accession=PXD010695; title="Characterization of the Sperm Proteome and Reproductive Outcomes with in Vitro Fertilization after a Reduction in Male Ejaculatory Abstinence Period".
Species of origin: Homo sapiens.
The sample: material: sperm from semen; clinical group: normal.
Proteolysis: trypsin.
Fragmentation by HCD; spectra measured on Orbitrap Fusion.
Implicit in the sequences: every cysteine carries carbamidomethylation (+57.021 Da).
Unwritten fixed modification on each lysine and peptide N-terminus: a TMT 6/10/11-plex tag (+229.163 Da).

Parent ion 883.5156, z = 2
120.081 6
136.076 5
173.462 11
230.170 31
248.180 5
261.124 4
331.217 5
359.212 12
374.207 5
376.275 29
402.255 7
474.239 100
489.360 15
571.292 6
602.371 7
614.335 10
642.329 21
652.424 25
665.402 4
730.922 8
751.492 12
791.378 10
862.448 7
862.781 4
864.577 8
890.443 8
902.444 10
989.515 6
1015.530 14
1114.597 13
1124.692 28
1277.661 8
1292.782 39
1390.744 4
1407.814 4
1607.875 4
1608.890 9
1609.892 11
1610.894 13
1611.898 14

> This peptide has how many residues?
11 amino acid residues.

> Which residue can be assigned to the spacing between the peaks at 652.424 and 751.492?
A residue mass of 99.068, that of valine (V), matches the observed gap of 99.068.

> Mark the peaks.
376.28 -> y1 | 489.36 -> y2 | 652.42 -> y3 | 751.49 -> y4 | 864.58 -> y5 | 1124.69 -> y7 | 1292.78 -> y9 | 1407.81 -> y10 | 359.21 -> b1 | 474.24 -> b2 | 571.29 -> b3 | 642.33 -> b4 | 902.44 -> b6 | 1015.53 -> b7 | 1114.60 -> b8 | 1277.66 -> b9 | 1390.74 -> b10 | 331.22 -> a1 | 614.34 -> a4 | 261.12 -> int PY | 374.21 -> int PYL | 136.08 -> imm. Y | 230.17 -> whole tag

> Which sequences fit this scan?
EDPAPYLVYLK (probable)

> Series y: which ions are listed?
y1, y2, y3, y4, y5, y7, y9 and y10.

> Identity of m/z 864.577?
The m/z 864.577 peak is y5, meaning the last 5 residues (LVYLK), charge 1+.

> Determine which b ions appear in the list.
b1, b2, b3, b4, b6, b7, b8, b9 and b10.

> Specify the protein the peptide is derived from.
Probable inactive serine protease 37 (PRSS37, A4D1T9), residues 24 to 34.